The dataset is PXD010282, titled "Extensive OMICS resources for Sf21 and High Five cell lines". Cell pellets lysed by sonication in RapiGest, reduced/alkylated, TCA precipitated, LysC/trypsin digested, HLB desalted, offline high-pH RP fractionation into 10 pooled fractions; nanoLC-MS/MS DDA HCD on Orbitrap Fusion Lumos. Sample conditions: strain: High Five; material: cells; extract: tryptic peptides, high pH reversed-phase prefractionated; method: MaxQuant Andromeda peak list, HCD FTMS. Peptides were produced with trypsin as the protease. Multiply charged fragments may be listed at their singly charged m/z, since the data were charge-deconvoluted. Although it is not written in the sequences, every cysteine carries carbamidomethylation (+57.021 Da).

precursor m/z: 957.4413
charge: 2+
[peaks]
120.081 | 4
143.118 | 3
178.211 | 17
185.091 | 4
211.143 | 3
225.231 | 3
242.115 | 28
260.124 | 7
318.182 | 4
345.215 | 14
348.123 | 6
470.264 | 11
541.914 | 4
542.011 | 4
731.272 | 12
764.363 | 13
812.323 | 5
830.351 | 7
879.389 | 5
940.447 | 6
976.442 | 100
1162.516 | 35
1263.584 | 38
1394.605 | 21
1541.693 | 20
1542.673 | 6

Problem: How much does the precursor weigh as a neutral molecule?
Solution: Using (m/z − 1.00728) × 2, the mass is 1912.868 Da.

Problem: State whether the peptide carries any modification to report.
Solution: No modifications to list.

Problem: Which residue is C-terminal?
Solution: K = lysine.

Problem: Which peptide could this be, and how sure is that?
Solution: TTGIFMTWPDCETQVK
Probability: 99%

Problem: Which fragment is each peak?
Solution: 976.442 (y8), 1263.584 (y10), 1162.516 (y9), 242.115 (b3-H2O), 1394.605 (y11), 1541.693 (y12), 764.363 (y6), 731.272 (internal PDCETQ), 260.124 (b3), 879.389 (y7), 120.081 (Imm-F), 318.182 (internal GIF), 185.091 (b2-H2O)

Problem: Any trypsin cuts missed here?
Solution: Count: 0.

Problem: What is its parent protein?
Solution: Ribonuclease H1 (LOC113492827, A0A7E5VDF6, Trichoplusia ni), residues 38 to 53.

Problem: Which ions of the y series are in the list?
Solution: y6, y7, y8, y9, y10, y11 and y12.

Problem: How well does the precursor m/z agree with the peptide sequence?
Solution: The error is -1.0 ppm, given a calculated m/z of 957.4422.